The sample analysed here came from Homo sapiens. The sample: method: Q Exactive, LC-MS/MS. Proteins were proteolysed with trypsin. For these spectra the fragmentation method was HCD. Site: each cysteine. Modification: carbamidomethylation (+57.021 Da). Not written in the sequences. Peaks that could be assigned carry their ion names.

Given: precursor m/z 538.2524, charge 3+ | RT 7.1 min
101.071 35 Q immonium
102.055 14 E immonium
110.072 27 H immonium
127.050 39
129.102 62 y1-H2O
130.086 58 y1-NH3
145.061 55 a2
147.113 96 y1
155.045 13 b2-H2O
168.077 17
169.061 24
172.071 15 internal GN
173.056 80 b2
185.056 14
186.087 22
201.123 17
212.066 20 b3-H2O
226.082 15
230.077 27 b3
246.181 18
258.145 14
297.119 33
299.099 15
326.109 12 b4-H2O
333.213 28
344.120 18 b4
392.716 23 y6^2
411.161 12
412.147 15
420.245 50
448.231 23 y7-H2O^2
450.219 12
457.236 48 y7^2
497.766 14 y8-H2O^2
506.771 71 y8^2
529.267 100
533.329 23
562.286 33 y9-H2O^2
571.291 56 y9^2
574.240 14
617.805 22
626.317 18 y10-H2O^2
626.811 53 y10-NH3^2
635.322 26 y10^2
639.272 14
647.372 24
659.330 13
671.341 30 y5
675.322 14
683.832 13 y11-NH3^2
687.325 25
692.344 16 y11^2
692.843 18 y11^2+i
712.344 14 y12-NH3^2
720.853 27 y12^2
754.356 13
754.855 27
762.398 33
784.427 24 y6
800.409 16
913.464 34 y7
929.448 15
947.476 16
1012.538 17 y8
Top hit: DGGNQEVEIARCHK
Probability: 99%
Competing matches: n/a
PTMs: only the fixed ones
Chemical formula: C64H105N23O24S
Monoisotopic mass: 1611.7424 Da
Mass error: -4.3 ppm
Bond coverage: 9 of 13
Protein: cAMP-dependent protein kinase type II-alpha regulatory subunit (PRKAR2A, P13861)
Location: 319-332